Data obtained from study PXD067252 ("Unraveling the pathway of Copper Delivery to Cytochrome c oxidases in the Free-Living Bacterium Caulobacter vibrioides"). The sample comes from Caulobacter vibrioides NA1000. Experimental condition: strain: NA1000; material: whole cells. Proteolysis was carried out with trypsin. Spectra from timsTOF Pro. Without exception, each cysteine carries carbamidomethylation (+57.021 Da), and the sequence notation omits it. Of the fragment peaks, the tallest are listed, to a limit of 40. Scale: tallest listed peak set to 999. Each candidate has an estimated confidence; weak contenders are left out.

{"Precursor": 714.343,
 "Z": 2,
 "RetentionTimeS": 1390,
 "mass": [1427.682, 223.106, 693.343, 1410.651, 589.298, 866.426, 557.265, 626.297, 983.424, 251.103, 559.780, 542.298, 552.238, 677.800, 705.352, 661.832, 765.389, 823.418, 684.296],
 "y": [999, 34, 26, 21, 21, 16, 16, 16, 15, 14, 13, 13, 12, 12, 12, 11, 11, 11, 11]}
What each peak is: 589.298 [y9 2+]; 251.103 [b2 +SY]; 983.424 [b8]; 693.343 [y5-H2O]; 765.389 [y6-NH3]; 866.426 [y7-NH3]; 661.832 [y10-H2O 2+]; 223.106 [a2]; 705.352 [precursor-H2O 2+]; 1427.682 [precursor]
Putative peptide: SYFFTAHENRR
Confidence in the match: uncertain
Could also be: -